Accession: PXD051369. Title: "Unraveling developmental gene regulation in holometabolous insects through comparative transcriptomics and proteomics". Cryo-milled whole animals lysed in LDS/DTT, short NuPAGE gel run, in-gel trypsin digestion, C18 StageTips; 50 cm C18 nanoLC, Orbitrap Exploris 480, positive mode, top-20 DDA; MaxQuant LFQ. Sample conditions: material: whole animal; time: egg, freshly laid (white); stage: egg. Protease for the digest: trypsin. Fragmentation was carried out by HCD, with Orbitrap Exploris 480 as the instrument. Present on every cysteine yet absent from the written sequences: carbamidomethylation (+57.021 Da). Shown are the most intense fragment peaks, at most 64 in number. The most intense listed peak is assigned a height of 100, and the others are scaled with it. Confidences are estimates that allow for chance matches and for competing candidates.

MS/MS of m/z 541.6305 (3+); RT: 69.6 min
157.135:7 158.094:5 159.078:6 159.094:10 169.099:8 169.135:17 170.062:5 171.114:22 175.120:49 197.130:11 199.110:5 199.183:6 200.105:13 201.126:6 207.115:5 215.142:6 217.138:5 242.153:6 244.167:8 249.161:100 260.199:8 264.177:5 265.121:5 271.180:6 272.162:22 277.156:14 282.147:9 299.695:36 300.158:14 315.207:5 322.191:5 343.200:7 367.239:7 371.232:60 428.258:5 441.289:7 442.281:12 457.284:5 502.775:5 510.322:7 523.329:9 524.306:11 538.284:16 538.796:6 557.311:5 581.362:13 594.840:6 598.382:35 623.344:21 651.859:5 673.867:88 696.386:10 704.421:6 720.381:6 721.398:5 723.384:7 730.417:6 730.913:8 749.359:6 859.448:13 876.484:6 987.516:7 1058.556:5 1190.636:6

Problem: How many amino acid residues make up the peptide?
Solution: Residues: 14.

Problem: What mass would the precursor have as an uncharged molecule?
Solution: From (m/z − 1.00728) × 3 we get 1621.870 Da.

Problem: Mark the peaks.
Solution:
175.120 y1 +R
264.177 y4^2 +PVR
598.382 y5 +A
299.695 y5^2
876.484 y7 +YD
502.775 y8^2 +Q
538.284 y9^2 +A
623.344 y11^2 +GL
673.867 y12^2 +T
730.417 y13^2 +I
277.156 b2 +YI
158.094 y1-NH3
510.322 y4-NH3
581.362 y5-NH3
696.386 y6-NH3
859.448 y7-NH3
987.516 y8-NH3
1058.556 y9-NH3
721.398 y13-H2O^2
249.161 a2
159.078 internal-TG
169.099 internal-AP
169.135 internal-PV-CO
171.114 internal-GL
197.130 internal-PV
200.105 internal-AQ
215.142 internal-IT
242.153 internal-GLA
272.162 internal-ITG
343.200 internal-TGLA
730.913 y13^2+i

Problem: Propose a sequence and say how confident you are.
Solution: YITGLAQYDAPVRR, 0.99

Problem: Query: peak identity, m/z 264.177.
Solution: The peak at m/z 264.177 belongs to y4^2, i.e. the last 4 residues (PVRR), charge 2+.

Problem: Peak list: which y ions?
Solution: y1, y4, y5, y7, y8, y9, y11, y12 and y13.